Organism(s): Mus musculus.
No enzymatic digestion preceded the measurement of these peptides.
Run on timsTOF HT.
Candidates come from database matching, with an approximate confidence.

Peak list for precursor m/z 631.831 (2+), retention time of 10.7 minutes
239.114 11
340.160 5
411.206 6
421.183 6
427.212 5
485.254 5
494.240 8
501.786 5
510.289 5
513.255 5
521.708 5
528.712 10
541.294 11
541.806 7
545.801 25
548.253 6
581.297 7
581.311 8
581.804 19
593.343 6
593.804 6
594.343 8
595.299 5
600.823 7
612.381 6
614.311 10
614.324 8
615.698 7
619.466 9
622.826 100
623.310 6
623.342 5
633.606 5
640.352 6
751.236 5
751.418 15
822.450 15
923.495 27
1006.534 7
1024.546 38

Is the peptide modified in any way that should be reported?
Nope.

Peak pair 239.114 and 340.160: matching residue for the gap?
The residue matching the gap of 101.046 is threonine (T), residue mass 101.048.

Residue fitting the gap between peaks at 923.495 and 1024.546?
Gap of 101.051 observed, consistent with residue mass 101.048 for threonine (T).

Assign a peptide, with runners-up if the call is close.
THTTAASARALY
ID confidence: secure, 99%

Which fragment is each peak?
593.343 -> y5+; 751.418 -> y7+; 822.450 -> y8+; 923.495 -> y9+; 1024.546 -> y10+; 581.311 -> y11++; 239.114 -> b2+; 340.160 -> b3+; 541.294 -> b11++; 1006.534 -> y10-H2O+; 494.240 -> b5-H2O+; 622.826 -> precursor-H2O++; 623.310 -> precursor-NH3++